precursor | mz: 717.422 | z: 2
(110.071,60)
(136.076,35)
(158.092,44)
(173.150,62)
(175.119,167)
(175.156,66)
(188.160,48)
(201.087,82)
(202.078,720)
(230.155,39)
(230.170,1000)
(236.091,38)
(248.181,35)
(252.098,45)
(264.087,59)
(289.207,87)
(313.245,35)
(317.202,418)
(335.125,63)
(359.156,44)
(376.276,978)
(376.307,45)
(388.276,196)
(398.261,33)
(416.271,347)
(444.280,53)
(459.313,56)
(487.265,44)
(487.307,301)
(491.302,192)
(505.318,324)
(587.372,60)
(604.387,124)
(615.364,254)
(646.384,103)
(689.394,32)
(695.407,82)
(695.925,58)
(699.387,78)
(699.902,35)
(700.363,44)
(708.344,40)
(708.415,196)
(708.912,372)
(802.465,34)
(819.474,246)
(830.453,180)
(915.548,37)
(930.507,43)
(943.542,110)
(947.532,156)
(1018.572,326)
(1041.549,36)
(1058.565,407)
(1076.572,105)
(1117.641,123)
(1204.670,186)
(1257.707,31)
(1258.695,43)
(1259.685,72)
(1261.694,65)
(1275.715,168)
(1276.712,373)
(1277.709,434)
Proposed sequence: (tmt)-SVAQTNLDK(tmt)
Posterior probability: 99%
Other candidates: -
PTMs: a TMT 6/10/11-plex tag on the N-terminus and a TMT 6/10/11-plex tag on K9; Formula: C56[13C]8H110N14[15N]2O20; Matched intensity: 62%; Bond coverage: 7 of 8; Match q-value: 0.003; Observed mass: 1432.829 Da; Peptide ends: one end was not made by the enzyme
Annotation:
230.170: intact tag
289.207: a1
317.202: b1
376.276: y1
388.276: a2
398.261: b2-H2O
416.271: b2
459.313: a3
487.307: b3
491.302: y2
587.372: a4
604.387: y3
615.364: b4
699.387: b5-NH3
708.415: prec-H2O++
708.912: prec-NH3++
802.465: a6
819.474: y5
830.453: b6
915.548: a7
930.507: y6-NH3
943.542: b7
947.532: y6
1018.572: y7
1041.549: b8-NH3
1058.565: b8
1117.641: y8

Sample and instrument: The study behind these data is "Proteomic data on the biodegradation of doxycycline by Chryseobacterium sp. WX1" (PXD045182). Sample species: Chryseobacterium sp. P567. The sample: strain: WX1; material: cells; time: 24 h; medium: doxycycline degradation medium. Proteins were proteolysed with trypsin. Peptides were fragmented with HCD and the spectra were recorded on Orbitrap Exploris 480.